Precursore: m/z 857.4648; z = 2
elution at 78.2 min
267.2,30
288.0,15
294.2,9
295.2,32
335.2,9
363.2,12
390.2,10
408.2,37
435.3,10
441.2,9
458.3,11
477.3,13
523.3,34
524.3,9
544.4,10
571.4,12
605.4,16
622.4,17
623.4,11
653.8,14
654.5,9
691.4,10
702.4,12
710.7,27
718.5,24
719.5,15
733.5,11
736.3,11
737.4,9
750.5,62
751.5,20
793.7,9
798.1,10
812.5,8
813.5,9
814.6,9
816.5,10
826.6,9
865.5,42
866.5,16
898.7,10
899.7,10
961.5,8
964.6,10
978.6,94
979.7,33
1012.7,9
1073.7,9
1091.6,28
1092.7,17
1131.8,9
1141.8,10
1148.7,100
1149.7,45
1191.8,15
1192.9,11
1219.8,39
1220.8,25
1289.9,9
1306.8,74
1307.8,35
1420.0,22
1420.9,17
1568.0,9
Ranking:
  FFLSAGLIDKVDNFK - 99%
Monoisotopic mass: 1712.9138 Da
Intensity explained: 75%
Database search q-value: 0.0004
Observed mass: 1712.915 Da
Stretches of unproven order: D12-N13
Ion assignments: {"y2 +FK": 294.2, "y4 +DN": 523.3, "y5 +V": 622.4, "y6 +K": 750.5, "y7 +D": 865.5, "y8 +I": 978.6, "y9 +L": 1091.6, "y10 +G": 1148.7, "y11 +A": 1219.8, "y12 +S": 1306.8, "y13^2 +L": 710.7, "b2 +FF": 295.2, "b6": 623.4, "b9 +LID": 964.6, "b11 +KV": 1191.8, "b14 +DNF": 1568.0, "y6-NH3": 733.5, "y8-NH3": 961.5, "b4-H2O": 477.3, "b7-H2O": 718.5, "a2": 267.2, "b3-H2O or y3-H2O": 390.2, "y3 or b3": 408.2, "b6-H2O or y5-NH3": 605.4, "y12^2 or b12^2": 653.8, "y4 isotope": 524.3, "b7-H2O isotope": 719.5, "y6 isotope": 751.5, "y7 isotope": 866.5, "y8 isotope": 979.7, "y10 isotope": 1149.7, "b11 isotope": 1192.9, "y11 isotope": 1220.8, "y12 isotope": 1307.8}

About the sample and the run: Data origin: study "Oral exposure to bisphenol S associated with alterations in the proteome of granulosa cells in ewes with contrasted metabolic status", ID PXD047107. Organism of origin: Ovis aries. Sample conditions: strain: Ile-de-France; material: granulosa cells from preovulatory follicles; fraction: gel band 3. Peptides were generated by digestion with trypsin. Spectrometer: LTQ Orbitrap Velos. Fragment m/z values are accurate only to about 0.5.